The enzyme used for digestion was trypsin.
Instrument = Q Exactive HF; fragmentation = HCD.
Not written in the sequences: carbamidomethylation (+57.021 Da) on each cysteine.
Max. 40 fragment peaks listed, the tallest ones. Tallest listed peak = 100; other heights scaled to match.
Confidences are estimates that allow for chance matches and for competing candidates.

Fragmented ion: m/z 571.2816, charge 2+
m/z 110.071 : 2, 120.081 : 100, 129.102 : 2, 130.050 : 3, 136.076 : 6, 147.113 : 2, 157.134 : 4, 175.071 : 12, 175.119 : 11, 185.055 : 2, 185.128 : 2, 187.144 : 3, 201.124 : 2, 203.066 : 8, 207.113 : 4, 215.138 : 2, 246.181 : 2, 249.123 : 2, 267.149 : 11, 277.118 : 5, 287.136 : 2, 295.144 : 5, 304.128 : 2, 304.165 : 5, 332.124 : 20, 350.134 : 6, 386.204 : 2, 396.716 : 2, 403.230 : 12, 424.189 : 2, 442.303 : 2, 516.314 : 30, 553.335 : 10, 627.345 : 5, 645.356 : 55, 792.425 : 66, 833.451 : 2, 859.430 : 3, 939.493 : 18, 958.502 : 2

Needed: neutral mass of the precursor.
A neutral mass of 1140.549 Da follows from (m/z − 1.00728) × 2.

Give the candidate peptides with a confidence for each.
DSFFEIVER, 0.99

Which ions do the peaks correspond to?
ion	m/z
y1	175.119
y2	304.165
y3	403.230
y4	516.314
y5	645.356
y6	792.425
y6(2+)	396.716
y7	939.493
b2	203.066
b3	350.134
y2-NH3	287.136
y3-NH3	386.204
y5-H2O	627.345
b2-H2O	185.055
b3-H2O	332.124
a2	175.071
int. FE-CO	249.123
int. FF-CO	267.149
int. FE	277.118
int. FF	295.144
int. FFE	424.189
immonium F	120.081

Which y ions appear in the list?
y1, y2, y3, y4, y5, y6 and y7.

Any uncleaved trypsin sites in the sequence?
Missed sites: 0.

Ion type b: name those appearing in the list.
b2 and b3.

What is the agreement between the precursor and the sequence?
Computed m/z 571.2798, giving +3.1 ppm error.